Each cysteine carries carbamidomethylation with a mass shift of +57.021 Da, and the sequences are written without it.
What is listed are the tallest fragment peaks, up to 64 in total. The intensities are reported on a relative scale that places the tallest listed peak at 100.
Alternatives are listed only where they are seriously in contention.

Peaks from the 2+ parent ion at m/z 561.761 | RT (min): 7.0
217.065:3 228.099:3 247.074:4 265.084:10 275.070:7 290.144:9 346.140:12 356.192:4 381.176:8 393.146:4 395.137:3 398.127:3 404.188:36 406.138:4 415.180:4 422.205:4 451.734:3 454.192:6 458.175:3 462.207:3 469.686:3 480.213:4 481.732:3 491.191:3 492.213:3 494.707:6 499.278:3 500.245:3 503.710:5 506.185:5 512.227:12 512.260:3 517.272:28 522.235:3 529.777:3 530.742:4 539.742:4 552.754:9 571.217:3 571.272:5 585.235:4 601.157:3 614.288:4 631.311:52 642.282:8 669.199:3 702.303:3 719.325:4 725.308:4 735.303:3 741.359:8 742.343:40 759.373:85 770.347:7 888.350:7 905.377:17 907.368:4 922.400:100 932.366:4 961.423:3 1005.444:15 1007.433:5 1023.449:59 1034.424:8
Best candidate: MTMQNLNDR
Confidence in the match: probable
Theoretical neutral mass: 1121.4958 Da
From protein: Keratin, type I cytoskeletal 20 (KRT20, A6QQQ9)
Species: Bos taurus
Neutral mass: 1121.507 Da
Order taken from the database: M1-M3, D8-R9
What each peak is: y6 759.373, y5 631.311, y6-NH3 742.343, y3 404.188, y4 517.272, y2 290.144, precursor-H2O 2+ 552.754, y6-H2O 741.359, y5-NH3 614.288, internal-QNL 356.192, b6 719.325, y4-NH3 500.245, b6-NH3 702.303

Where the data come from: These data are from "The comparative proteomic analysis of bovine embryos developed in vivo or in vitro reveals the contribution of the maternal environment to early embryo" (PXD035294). The sample analysed here came from Bos taurus. Digest: trypsin. The mass spectrometer was timsTOF.